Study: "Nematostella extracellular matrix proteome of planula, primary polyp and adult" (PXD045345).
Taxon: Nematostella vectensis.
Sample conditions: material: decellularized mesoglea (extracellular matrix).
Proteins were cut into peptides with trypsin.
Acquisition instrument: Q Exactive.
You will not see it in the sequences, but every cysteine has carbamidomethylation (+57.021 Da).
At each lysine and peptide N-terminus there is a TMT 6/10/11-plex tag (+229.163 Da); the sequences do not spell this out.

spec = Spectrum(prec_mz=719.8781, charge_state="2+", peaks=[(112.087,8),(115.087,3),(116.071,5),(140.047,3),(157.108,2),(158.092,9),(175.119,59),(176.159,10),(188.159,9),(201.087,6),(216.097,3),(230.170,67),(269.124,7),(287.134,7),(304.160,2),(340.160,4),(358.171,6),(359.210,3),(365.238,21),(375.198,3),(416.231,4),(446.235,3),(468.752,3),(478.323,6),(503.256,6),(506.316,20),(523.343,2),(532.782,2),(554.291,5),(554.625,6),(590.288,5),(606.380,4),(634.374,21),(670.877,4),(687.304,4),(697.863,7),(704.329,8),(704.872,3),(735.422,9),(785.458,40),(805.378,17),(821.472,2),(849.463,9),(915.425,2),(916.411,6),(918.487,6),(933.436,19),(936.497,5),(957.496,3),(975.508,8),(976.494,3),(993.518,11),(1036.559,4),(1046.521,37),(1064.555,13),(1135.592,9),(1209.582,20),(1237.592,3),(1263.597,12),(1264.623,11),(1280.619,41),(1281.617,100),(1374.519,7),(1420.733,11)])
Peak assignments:
ion	m/z
y1 +R	175.12
y2 +E	304.16
y3 +A	375.20
y4 +A	446.24
y5 +G	503.26
y6 +S	590.29
y7 +N	704.33
y8 +T	805.38
y9 +Q	933.44
y10 +L	1046.52
b2 +YL	506.32
b3 +Q	634.37
b4 +T	735.42
b5 +N	849.46
b6 +S	936.50
b7 +G	993.52
b8 +A	1064.56
b9 +A	1135.59
b10 +E	1264.62
y1-H2O	157.11
y1-NH3	158.09
y2-NH3	287.13
y3-NH3	358.17
y7-NH3	687.30
y9-H2O	915.43
y9-NH3	916.41
b6-H2O	918.49
b7-H2O	975.51
b7-NH3	976.49
a1	365.24
a2	478.32
a3	606.38
a5	821.47
a8	1036.56
internal AE	201.09
internal TN	216.10
immonium R-NH3	112.09
intact tag	230.17
Top hit: YLQTNSGAAER (prob. 99%)
Mods: only the fixed ones | Calculated monoisotopic mass: 1437.7415 Da | Precursor mass error: +0.1 ppm | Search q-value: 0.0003 | Protein: Echinoderm microtubule-associated protein-like 6 (NEMVEDRAFT_v1g83511, A7RIZ6) | Position in protein: 465-475 | Observed mass: 1437.742 Da | Residues whose order the peaks leave open: none